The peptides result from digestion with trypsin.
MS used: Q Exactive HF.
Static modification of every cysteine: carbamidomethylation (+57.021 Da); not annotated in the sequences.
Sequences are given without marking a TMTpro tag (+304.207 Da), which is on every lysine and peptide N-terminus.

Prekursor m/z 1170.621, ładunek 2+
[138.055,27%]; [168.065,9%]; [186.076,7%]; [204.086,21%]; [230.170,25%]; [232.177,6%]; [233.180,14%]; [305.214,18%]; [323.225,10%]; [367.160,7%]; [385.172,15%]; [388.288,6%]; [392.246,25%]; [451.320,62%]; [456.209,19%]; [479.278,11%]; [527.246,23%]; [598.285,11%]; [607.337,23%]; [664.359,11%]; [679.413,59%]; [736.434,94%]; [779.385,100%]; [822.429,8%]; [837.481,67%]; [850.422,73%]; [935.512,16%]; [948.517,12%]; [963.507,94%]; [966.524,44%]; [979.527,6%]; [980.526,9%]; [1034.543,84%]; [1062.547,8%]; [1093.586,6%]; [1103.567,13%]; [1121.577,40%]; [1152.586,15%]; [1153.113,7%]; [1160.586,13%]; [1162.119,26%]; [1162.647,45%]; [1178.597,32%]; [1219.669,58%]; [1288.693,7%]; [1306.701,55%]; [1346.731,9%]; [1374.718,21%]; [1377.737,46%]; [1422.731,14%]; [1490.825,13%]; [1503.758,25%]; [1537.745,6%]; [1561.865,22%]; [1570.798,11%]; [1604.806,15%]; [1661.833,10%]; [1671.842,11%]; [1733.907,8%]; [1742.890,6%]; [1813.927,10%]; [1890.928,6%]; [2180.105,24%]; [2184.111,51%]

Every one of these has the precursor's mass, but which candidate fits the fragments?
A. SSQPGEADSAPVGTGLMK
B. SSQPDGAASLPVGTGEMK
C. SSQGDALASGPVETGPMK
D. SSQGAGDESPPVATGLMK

C.

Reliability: 0.99
Labelled peaks: 451.320 [y1 +K], 679.413 [y3 +PM], 736.434 [y4 +G], 837.481 [y5 +T], 966.524 [y6 +E], 1162.647 [y8 +PV], 1219.669 [y9 +G], 1306.701 [y10 +S], 1377.737 [y11 +A], 1490.825 [y12 +L], 1561.865 [y13 +A], 1733.907 [y15 +GD], 392.246 [b1 +S], 479.278 [b2 +S], 607.337 [b3 +Q], 664.359 [b4 +G], 779.385 [b5 +D], 850.422 [b6 +A], 963.507 [b7 +L], 1034.543 [b8 +A], 1121.577 [b9 +S], 1178.597 [b10 +G], 1374.718 [b12 +PV], 1503.758 [b13 +E], 1604.806 [b14 +T], 1661.833 [b15 +G], 948.517 [y6-H2O], 1288.693 [y10-H2O], 1103.567 [b9-H2O], 1160.586 [b10-H2O], 822.429 [a6], 935.512 [a7], 1093.586 [a9], 1346.731 [a12], 1162.119 [precursor-NH3++], 385.172 [int. ETGP], 305.214 [whole tag]